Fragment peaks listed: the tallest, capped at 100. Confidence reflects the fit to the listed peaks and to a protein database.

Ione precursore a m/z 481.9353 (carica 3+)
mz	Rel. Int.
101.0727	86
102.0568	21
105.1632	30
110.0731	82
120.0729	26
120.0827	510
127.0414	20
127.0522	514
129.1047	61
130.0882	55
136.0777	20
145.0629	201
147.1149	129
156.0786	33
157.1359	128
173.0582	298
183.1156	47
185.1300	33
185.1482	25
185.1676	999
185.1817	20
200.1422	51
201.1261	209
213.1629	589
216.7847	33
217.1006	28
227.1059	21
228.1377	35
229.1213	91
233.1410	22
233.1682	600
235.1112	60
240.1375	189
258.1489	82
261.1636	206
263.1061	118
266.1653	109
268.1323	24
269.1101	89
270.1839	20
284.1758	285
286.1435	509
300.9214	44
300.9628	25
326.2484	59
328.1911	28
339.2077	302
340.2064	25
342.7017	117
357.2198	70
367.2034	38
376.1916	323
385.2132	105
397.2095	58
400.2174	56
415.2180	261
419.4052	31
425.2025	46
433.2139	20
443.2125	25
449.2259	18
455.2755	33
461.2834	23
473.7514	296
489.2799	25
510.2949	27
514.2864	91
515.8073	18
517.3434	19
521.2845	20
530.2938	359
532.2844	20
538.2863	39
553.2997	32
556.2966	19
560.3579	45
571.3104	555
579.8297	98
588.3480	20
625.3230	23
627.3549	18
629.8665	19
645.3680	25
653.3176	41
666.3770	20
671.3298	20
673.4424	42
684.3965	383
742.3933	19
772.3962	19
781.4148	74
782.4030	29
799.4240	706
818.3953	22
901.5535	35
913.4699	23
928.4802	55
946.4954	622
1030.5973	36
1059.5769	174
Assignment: GDLVLFDLGVMHK - 99%
Chemical formula: C66H106N16O18S
Monoisotopic mass: 1442.7592 Da
Precursor error: +17.2 ppm
Share of listed intensity explained: 80%
Backbone bonds with an ion: 11 of 12
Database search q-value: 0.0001
Measured neutral mass: 1442.784 Da
What each peak is:
ion	m/z
H immonium	110.07
F immonium	120.08
y1-H2O	129.10
y1-NH3	130.09
a2	145.06
y1	147.11
b2	173.06
internal-LV-CO	185.17
internal-DL-CO	201.13
internal-LV	213.16
internal-DL	229.12
internal-LF-CO	233.17
internal-FD-CO	235.11
a3	258.15
internal-LF	261.16
internal-FD	263.11
y2-H2O	266.17
b3-H2O	268.13
internal-MH	269.11
internal-LGV	270.18
y2	284.18
b3	286.14
internal-LVL	326.25
internal-DLV	328.19
y6 2+	342.70
a4	357.22
b4-H2O	367.20
internal-LFD	376.19
b4	385.21
y3-H2O	397.21
y7 2+	400.22
y3	415.22
internal-GVMH	425.20
internal-FDLG	433.21
y8 2+	473.75
internal-LFDL	489.28
y4	514.29
y9-H2O 2+	521.28
y9 2+	530.29
y5	571.31
y10 2+	579.83
b6-H2O	627.35
b6	645.37
y6	684.40
b7-H2O	742.39
y7-H2O	781.41
y7-NH3	782.40
y7	799.42
y8-H2O	928.48
y8	946.50
y9	1059.58

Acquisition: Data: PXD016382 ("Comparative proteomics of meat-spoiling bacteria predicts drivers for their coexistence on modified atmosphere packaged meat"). Experimental condition: material: bacterial cells; medium: meat simulation medium; time: exponential growth phase. Enzymatic digestion was performed using trypsin. Recorded with HCD fragmentation (instrument: Q Exactive HF-X).